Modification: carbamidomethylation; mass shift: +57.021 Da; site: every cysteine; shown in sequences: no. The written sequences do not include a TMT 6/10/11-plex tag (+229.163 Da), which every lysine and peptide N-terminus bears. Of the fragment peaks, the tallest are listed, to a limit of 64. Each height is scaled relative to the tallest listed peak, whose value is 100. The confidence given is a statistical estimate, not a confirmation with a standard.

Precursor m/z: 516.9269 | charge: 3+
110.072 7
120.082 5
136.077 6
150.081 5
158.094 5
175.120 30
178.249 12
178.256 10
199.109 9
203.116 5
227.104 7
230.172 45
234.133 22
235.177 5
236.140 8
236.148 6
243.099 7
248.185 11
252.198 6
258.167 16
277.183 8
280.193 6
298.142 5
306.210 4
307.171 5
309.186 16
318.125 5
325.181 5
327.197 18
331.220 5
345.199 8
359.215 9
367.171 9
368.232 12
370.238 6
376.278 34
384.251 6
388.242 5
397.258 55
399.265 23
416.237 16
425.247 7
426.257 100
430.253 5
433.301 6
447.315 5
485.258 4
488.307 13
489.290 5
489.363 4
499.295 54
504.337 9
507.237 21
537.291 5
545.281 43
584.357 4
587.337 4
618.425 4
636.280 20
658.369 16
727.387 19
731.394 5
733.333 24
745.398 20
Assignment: EADISAPEATCR
Reliability: 0.99
Modifications: only the fixed ones | Chemical formula: C60[13C]4H106N17[15N]O24S | Calculated monoisotopic mass: 1547.7453 Da | Source protein: Acetate kinase (ackA, B8FRT2) | Protein positions: 365-376 | Precursor neutral mass: 1547.759 Da
Peaks accounted for: 175.120 = y1, 507.237 = y4, 636.280 = y5, 733.333 = y6, 367.171 = y6^2+, 359.215 = b1, 430.253 = b2, 545.281 = b3, 658.369 = b4, 745.398 = b5, 158.094 = y1-NH3, 318.125 = y2-NH3, 727.387 = b5-H2O, 331.220 = a1, 298.142 = internal APE, 230.172 = whole tag

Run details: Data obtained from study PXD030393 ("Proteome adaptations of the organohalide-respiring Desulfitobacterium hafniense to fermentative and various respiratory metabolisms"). Sample: Desulfitobacterium hafniense DCB-2. Desulfitobacterium hafniense strain DCB-2 was grown in six conditions (pyruvate fermentation and five respiratory combinations of electron donors: pyruvate, lactate, H2; and acceptors: fumarate, the organohalide 3-chloro-4-hydroxyphenylacetate) to identify proteins linked to each energy metabolism. Triplicate cultures (18 samples) were split over two TMT10plex sets with a pooled bridge channel, each set fractionated into 12 OFF-Gel fractions. Experimental condition: strain: DCB-2; material: cells; extract: OFF-Gel peptide fraction; fraction: 01. The protease here was trypsin. Instrument: Orbitrap Fusion Lumos; fragmentation: HCD.